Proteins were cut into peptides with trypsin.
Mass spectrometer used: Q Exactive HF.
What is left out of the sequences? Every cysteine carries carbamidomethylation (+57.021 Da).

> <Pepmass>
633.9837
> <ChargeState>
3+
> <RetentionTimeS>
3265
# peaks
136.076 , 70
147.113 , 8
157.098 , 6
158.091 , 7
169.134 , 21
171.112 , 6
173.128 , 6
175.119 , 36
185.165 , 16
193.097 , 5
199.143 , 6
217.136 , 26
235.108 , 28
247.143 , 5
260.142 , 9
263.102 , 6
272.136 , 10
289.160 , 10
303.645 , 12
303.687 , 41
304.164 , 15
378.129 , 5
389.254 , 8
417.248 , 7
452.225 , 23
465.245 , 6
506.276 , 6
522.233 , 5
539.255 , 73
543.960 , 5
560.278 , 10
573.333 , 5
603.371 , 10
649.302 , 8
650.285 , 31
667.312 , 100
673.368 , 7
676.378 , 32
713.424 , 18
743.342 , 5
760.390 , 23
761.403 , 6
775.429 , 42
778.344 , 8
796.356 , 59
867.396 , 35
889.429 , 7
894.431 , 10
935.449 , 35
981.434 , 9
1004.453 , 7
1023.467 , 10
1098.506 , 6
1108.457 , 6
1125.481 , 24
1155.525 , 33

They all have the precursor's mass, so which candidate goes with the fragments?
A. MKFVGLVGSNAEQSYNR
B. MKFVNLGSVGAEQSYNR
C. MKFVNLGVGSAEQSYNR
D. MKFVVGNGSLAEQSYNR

Answer A: MKFVGLVGSNAEQSYNR. Matching b and y ions: 12 for A, 10 for B, 9 for C and 9 for D.

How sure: 0.99
Peak assignments: y1 = 175.119, y2 = 289.160, y3 = 452.225, y4 = 539.255, y5 = 667.312, y6 = 796.356, y7 = 867.396, y8 = 981.434, y10 = 1125.481, b2 = 260.142, b4 = 506.276, b6 = 676.378, y1-17 = 158.091, y2-17 = 272.136, y4-17 = 522.233, y5-18 = 649.302, y5-17 = 650.285, y6-18 = 778.344, y10-17 = 1108.457, VG internal = 157.098, FV internal = 247.143, FVG internal = 304.164, FVGL internal = 417.248, immonium Y = 136.076
Probable second peptide in the scan: LGYCGDTEILK [z=2] - y1 = 147.113, b2 = 171.112, y5 = 603.371, y8 = 935.449, y9 = 1098.506, y10 = 1155.525